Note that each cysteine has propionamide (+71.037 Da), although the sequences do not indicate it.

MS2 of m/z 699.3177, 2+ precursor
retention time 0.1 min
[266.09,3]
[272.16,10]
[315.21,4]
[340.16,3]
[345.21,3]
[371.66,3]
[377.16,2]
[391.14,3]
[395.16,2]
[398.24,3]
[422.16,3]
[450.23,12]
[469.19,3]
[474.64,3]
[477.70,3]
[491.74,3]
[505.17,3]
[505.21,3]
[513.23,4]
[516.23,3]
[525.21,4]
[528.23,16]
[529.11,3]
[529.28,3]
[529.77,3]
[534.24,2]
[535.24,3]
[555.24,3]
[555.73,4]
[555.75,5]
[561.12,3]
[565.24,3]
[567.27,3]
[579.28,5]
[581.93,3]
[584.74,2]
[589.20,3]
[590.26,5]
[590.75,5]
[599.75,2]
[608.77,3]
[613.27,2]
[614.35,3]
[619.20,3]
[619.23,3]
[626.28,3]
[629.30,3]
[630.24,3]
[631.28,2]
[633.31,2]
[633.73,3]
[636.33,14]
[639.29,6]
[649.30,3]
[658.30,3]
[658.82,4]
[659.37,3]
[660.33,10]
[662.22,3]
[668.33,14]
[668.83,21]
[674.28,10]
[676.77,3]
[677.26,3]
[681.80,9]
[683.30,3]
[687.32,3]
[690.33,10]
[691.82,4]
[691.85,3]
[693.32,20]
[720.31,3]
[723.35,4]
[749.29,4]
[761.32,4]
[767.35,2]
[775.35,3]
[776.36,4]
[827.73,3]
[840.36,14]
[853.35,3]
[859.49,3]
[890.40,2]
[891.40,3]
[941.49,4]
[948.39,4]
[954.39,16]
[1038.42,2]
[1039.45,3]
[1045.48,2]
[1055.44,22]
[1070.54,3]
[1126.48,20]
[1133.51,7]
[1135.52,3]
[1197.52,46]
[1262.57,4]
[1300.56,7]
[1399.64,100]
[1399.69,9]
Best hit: TVAATNM[Oxidation]NETSSR (99%)
Elemental formula: C53H92N18O24S; Bond coverage: 8 of 12; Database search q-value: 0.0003
Peak identities: 1197.52 [y11], 1055.44 [y9], 1126.48 [y10], 693.32 [y6], 954.39 [y8], 528.23 [y9++], 840.36 [y7], 450.23 [y4], 272.16 [b3], 590.75 [y11-NH3++], 590.26 [y11-H2O++], 579.28 [y5], 776.36 [y7-CH4SO], 948.39 [b9], 555.24 [y10-NH3++], 687.32 [b7-H2O], 477.70 [y8++], 891.40 [y8-CH4SO isotope], 469.19 [y8-NH3++], 1038.42 [y9-NH3], 890.40 [y8-CH4SO]

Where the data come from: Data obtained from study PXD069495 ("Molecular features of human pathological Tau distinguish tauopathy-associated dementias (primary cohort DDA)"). The sample under study is from Homo sapiens. Experimental condition: material: cerebral cortex; clinical group: chronic traumatic encephalopathy; extract: sarkosyl-insoluble fraction. Enzyme used for proteolysis: trypsin. For these measurements the instrument was timsTOF Pro.